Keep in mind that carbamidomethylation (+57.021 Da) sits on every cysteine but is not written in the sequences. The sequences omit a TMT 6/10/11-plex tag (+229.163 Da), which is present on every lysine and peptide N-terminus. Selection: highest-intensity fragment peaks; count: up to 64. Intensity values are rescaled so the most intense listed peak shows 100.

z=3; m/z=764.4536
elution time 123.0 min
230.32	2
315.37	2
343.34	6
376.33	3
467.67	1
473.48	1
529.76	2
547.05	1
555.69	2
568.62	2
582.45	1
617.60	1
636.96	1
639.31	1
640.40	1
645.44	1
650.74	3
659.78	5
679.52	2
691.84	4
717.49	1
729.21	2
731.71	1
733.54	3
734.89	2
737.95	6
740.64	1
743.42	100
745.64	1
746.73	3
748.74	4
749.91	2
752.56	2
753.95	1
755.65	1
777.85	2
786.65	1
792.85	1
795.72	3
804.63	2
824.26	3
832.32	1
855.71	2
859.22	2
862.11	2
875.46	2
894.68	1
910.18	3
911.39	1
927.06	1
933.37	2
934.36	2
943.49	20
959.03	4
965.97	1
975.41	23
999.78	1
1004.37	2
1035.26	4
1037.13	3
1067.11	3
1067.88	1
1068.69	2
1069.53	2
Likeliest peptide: LPAAGVGDM[+15.9949]VMATVKK
Reliability: likely, 75%
Also possible: LPAAGVGDMVM[+15.9949]ATVKK - unlikely, 20%
The fragments leave the site open.
Taxon: Homo sapiens
Observed mass: 2290.339 Da
Fragment matches for the leading candidate: a(1) 315.37, b(1) 343.34, y(1) 376.33, y(6)++ 568.62, y(2) 733.54, y(12)++ 855.71, y(15)++ 975.41

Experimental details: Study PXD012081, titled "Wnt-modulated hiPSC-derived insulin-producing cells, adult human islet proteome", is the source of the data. The biological source of the sample is Homo sapiens. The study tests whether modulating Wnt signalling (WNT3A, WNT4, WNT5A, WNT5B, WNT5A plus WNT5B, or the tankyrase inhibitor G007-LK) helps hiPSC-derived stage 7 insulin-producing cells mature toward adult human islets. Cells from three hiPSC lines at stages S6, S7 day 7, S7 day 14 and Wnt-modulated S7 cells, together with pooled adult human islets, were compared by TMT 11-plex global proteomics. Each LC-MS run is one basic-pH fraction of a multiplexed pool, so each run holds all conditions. Experimental condition: run type: fraction series; material: hiPSC-derived pancreatic endocrine cells and adult pancreatic islets (mixed in TMT pool); extract: basic pH reversed-phase peptide fraction. Enzymatic digestion was performed using trypsin. How were the spectra acquired? On Orbitrap Fusion, using CID. MS2 resolution: low (0.5 m/z tolerance).